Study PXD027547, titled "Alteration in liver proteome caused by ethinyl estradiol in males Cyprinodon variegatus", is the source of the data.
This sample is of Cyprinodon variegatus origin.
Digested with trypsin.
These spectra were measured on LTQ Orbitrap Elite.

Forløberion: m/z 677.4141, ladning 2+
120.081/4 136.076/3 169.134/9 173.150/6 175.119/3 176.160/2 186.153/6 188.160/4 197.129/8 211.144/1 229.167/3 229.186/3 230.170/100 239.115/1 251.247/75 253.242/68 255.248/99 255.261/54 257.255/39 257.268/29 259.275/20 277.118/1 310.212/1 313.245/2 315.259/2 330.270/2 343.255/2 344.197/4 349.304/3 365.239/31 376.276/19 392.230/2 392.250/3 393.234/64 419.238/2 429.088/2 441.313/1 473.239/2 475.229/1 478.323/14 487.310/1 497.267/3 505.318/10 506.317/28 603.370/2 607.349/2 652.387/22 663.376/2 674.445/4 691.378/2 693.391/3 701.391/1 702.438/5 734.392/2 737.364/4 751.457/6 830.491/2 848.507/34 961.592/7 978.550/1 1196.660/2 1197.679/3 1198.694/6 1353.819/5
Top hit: (tmt)-YLPVFEK(tmt) (near certain, 99%)
Mods: a TMT 6/10/11-plex tag on the N-terminus and a TMT 6/10/11-plex tag on K7; Chemical formula: C61[13C]8H106N10[15N]2O15; Monoisotopic mass: 1352.8110 Da; Mass error: +2.0 ppm; Matched intensity: 43%; Cleavages seen: 6 of 6; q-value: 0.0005; Taxon: Cyprinodon variegatus; Observed mass: 1352.814 Da
Fragment assignments:
120.081/4[immonium F] 136.076/3[immonium Y] 169.134/9[n/a] 173.150/6[n/a] 175.119/3[n/a] 176.160/2[n/a] 186.153/6[n/a] 188.160/4[n/a] 197.129/8[n/a] 211.144/1[n/a] 229.167/3[n/a] 229.186/3[n/a] 230.170/100[intact tag] 239.115/1[n/a] 251.247/75[n/a] 253.242/68[n/a] 255.248/99[n/a] 255.261/54[n/a] 257.255/39[n/a] 257.268/29[n/a] 259.275/20[n/a] 277.118/1[n/a] 310.212/1[int(LPV)] 313.245/2[n/a] 315.259/2[n/a] 330.270/2[n/a] 343.255/2[n/a] 344.197/4[int(PVF)] 349.304/3[n/a] 365.239/31[a1] 376.276/19[y1] 392.230/2[n/a] 392.250/3[n/a] 393.234/64[b1] 419.238/2[n/a] 429.088/2[n/a] 441.313/1[n/a] 473.239/2[int(PVFE)] 475.229/1[n/a] 478.323/14[a2] 487.310/1[y2-H2O] 497.267/3[n/a] 505.318/10[y2] 506.317/28[b2] 603.370/2[b3] 607.349/2[n/a] 652.387/22[y3] 663.376/2[n/a] 674.445/4[a4] 691.378/2[n/a] 693.391/3[n/a] 701.391/1[n/a] 702.438/5[b4] 734.392/2[n/a] 737.364/4[n/a] 751.457/6[y4] 830.491/2[y5-H2O] 848.507/34[y5] 961.592/7[y6] 978.550/1[b6] 1196.660/2[n/a] 1197.679/3[n/a] 1198.694/6[n/a] 1353.819/5[p]